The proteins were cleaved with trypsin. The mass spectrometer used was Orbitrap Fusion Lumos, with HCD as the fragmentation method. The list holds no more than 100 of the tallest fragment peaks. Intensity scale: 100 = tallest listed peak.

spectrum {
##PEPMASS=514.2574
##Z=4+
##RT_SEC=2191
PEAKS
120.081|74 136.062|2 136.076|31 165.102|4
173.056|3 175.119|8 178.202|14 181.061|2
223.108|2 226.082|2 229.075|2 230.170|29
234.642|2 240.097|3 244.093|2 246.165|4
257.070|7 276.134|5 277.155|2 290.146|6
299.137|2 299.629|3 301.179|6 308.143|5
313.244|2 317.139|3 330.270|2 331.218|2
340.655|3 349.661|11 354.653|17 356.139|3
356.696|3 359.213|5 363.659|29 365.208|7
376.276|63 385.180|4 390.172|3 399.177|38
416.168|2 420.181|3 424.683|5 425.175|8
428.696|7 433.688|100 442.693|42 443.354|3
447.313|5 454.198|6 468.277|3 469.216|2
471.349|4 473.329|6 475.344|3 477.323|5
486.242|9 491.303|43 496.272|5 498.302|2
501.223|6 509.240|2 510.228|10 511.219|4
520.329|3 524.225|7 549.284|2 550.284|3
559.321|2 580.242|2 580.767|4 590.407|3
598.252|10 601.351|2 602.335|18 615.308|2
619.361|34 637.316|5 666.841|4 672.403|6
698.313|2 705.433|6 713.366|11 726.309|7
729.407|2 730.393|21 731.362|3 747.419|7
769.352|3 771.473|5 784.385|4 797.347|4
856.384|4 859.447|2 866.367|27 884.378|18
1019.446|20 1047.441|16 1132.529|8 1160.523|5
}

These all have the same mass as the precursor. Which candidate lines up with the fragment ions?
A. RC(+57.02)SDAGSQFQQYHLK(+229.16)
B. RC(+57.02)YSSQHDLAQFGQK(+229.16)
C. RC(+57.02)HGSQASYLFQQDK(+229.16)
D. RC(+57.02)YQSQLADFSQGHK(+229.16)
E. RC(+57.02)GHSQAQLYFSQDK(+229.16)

It is C, RC(+57.02)HGSQASYLFQQDK(+229.16).

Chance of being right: 0.99
Fragment matches: imm F 120.08 | imm Y 136.08 | whole tag 230.17 | QD internal 244.09 | FQ internal 276.13 | YL internal 277.16 | b5++ 299.63 | y3-H2O++ 301.18 | b2 317.14 | b6-H2O++ 354.65 | b6++ 363.66 | y4-H2O++ 365.21 | y1 376.28 | b7-H2O++ 390.17 | b7++ 399.18 | b8-H2O++ 433.69 | b8++ 442.69 | b3 454.20 | y2 491.30 | b4 511.22 | b9++ 524.23 | b5-H2O 580.24 | b10++ 580.77 | b5 598.25 | y3-H2O 601.35 | y3-NH3 602.34 | y3 619.36 | a6 698.31 | b6 726.31 | y4-H2O 729.41 | y4-NH3 730.39 | y4 747.42 | a7 769.35 | b7 797.35 | a8 856.38 | b8-H2O 866.37 | b8 884.38 | a9 1019.45 | b9 1047.44 | a10 1132.53 | b10 1160.52